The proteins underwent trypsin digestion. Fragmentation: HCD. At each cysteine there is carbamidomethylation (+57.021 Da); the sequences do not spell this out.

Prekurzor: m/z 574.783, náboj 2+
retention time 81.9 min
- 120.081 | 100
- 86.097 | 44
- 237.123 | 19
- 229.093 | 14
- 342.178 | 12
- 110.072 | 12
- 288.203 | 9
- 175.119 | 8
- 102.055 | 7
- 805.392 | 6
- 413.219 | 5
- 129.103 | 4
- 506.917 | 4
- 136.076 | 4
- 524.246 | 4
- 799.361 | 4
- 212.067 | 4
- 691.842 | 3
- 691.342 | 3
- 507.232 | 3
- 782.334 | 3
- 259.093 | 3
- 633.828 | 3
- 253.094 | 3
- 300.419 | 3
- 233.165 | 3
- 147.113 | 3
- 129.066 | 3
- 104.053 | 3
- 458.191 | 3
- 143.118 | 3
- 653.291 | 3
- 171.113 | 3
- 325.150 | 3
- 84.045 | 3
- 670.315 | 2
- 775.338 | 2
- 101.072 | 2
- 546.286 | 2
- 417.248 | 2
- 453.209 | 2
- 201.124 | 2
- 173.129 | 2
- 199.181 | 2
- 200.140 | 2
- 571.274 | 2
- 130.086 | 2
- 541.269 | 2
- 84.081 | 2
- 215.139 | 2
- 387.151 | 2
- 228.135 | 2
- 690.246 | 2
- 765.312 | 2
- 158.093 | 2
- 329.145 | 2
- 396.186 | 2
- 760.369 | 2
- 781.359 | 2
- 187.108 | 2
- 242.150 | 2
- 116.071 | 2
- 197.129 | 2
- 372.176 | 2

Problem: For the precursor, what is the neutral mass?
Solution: Computed: 1147.551 Da. Method: (m/z − 1.00728) × 2.

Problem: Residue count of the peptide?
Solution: Its length is 11 residues.

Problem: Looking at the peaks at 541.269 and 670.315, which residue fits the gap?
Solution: The separation is 129.046, consistent with glutamate (E) at residue mass 129.043.

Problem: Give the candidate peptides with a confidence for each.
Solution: NNLAGAEELFA - 99%

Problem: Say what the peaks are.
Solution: 237.12 is y2; 229.09 is b2; 342.18 is b3; 413.22 is b4; 541.27 is b6; 670.32 is b7; 799.36 is b8; 212.07 is b2-NH3; 325.15 is b3-NH3; 396.19 is b4-NH3; 453.21 is b5-NH3; 524.25 is b6-NH3; 653.29 is b7-NH3; 782.33 is b8-NH3; 101.07 is internal AG-CO; 129.07 is internal AG; 200.14 is internal NL-CO; 228.14 is internal NL; 242.15 is internal LAG; 259.09 is internal EE; 329.15 is internal AGAE; 372.18 is internal EEL; 387.15 is internal GAEE; 84.05 is imm E-H2O; 86.10 is imm L/I; 102.06 is imm E; 120.08 is imm F

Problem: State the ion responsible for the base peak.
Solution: For m/z 120.081, the assignment is imm F: the immonium ion of phenylalanine.

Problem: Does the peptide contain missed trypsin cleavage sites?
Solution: Zero missed sites.